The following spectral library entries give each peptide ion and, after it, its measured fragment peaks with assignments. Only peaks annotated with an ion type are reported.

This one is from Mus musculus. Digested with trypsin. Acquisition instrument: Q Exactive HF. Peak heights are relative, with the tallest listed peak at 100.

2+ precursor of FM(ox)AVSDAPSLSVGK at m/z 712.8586
• 295.110=100.00 (b2)
• 366.147=80.48 (b3)
• 960.497=72.65 (y10)
• 1130.604=54.81 (y12)
• 120.081=49.81 (Imm-F)
• 687.403=44.11 (y7)
• 758.443=31.13 (y8)
• 373.208=27.96 (y4-NH3)
• 1059.569=27.14 (y11)
• 390.235=25.02 (y4)
• 231.112=23.83 (b2-CH4SO)
• 129.102=20.58 (y1-H2O)
• 437.221=20.34 (a4)
• 204.135=18.72 (y2)
• 873.470=17.67 (y9)
• 302.149=15.90 (b3-CH4SO)
• 147.113=15.61 (y1)
• 318.147=10.34 (int(M(ox)AV))
• 298.175=9.85 (int(PSL))
• 303.202=9.10 (y3)
• 219.080=8.31 (int(M(ox)A))
• 465.216=8.08 (b4)
• 280.166=7.02 (int(PSL-H2O))
• 169.097=5.85 (int(AP))
• 130.086=5.71 (y1-NH3)
• 503.318=5.59 (y5)
• 141.102=5.46 (int(AP-CO))
• 680.854=5.21 (parent-CH4SO^2+)
• 258.145=3.11 (int(AVS))
• 385.207=3.05 (int(PSLS))
• 191.084=2.94 (int(M(ox)A-CO))
Probability correct: 0.99

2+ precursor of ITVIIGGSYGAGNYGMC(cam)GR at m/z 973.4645
• 1406.556=100.00 (y14)
• 296.196=89.60 (b3-H2O)
• 314.207=51.71 (b3)
• 1519.643=39.82 (y15)
• 427.291=37.06 (b4)
• 1349.534=34.59 (y13)
• 1042.417=29.86 (y10)
• 399.296=21.28 (a4)
• 197.128=20.39 (b2-H2O)
• 1292.508=17.60 (y12)
• 914.361=17.10 (y8)
• 580.232=14.62 (y5)
• 1205.477=13.67 (y11)
• 215.139=13.44 (b2)
• 201.123=11.17 (int(TV))
• 409.279=10.57 (b4-H2O)
• 185.164=9.80 (int(VI-CO))
• 1632.726=5.53 (y16)
• 985.392=5.30 (y9)
• 392.170=5.15 (y3)
• 857.334=4.53 (y7)
• 743.298=4.24 (y6)
• 199.180=4.02 (int(II-CO))
• 227.175=3.61 (int(II))
• 175.119=3.55 (y1)
• 213.159=3.48 (int(VI))
• 136.076=2.69 (Imm-Y)
Probability correct: 0.99

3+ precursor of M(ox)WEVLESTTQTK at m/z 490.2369
• 463.163=100.00 (b3)
• 129.102=96.87 (y1-H2O)
• 147.113=81.43 (y1)
• 665.343=79.53 (y6)
• 102.055=75.38 (Imm-E)
• 334.122=71.81 (b2)
• 562.235=70.68 (b4)
• 477.266=63.18 (y4)
• 578.310=47.01 (y5)
• 130.086=21.96 (y1-NH3)
• 101.071=21.39 (Imm-Q)
• 534.235=18.55 (a4)
• 248.160=18.45 (y2)
• 306.130=18.10 (a2)
• 648.322=15.76 (y6-NH3)
Probability correct: 0.99

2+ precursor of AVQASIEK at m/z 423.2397
• 143.118=100.00 (a2)
• 675.367=43.29 (y6)
• 129.102=35.99 (y1-H2O)
• 171.112=32.62 (b2)
• 547.308=27.88 (y5)
• 658.339=25.76 (y6-NH3)
• 147.113=25.37 (y1)
• 130.086=16.22 (y1-NH3)
• 329.181=15.82 (y6-H2O^2+)
• 101.071=14.79 (Imm-Q)
• 276.155=14.09 (y2)
• 258.144=11.78 (y2-H2O)
• 476.270=11.38 (y4)
• 657.354=5.83 (y6-H2O)
• 102.055=5.54 (Imm-E)
• 389.239=4.77 (y3)
Probability correct: 0.99

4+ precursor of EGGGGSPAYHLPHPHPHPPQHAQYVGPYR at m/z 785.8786
• 706.857=100.00 (y12^2+)
• 235.119=43.02 (int(PH))
• 781.626=42.75 (parent-NH3^4+)
• 1058.025=41.41 (y18^2+)
• 899.449=34.55 (y23^3+)
• 781.873=30.42 (parent-NH3^4+ M+1)
• 940.972=28.61 (y16^2+)
• 823.910=27.69 (y14^2+)
• 110.071=24.28 (Imm-H)
• 427.156=22.38 (b6-H2O)
• 882.445=20.86 (y7)
• 781.381=20.70 (parent-H2O^4+)
• 754.387=20.26 (y6)
• 953.481=17.54 (y8)
• 582.303=17.24 (int(PAYHL))
• 492.257=15.43 (y4)
• 340.125=15.25 (b5-H2O)
• 207.124=14.27 (int(PH-CO))
• 175.119=13.82 (y1)
• 1412.706=12.37 (y12)
• 283.103=12.01 (b4-H2O)
• 169.060=10.99 (b2-H2O)
• 251.150=10.65 (int(HL))
• 855.899=10.33 (b17-H2O^2+)
• 545.774=9.12 (y9^2+)
• 102.055=8.47 (a1)
• 705.684=7.99 (y18^3+)
• 743.376=7.82 (y19^3+)
• 627.647=7.70 (y16^3+)
• 1016.971=7.23 (b20-H2O^2+)
• 1008.450=7.03 (b11-H2O)
• 895.361=6.40 (b10-H2O)
• 187.072=6.38 (b2)
• 136.076=6.24 (Imm-Y)
Probability correct: 0.99

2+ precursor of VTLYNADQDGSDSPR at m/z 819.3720
• 296.196=100.00 (b3-H2O)
• 1161.476=73.58 (y11)
• 976.389=71.53 (y9)
• 1047.435=67.72 (y10)
• 618.284=58.64 (y6)
• 1324.539=46.78 (y12)
• 359.204=46.31 (y3)
• 183.112=44.80 (b2-H2O)
• 733.312=39.04 (y7)
• 136.076=38.77 (Imm-Y)
• 861.374=38.23 (y8)
• 201.123=31.47 (b2)
• 175.119=27.88 (y1)
• 173.129=27.15 (a2)
• 272.171=26.25 (y2)
• 249.160=24.21 (int(LY-CO))
• 278.114=23.66 (int(YN))
• 277.154=9.12 (int(LY))
• 314.207=9.08 (b3)
• 844.339=7.19 (y8-NH3)
• 1144.439=6.57 (y11-NH3)
Probability correct: 0.99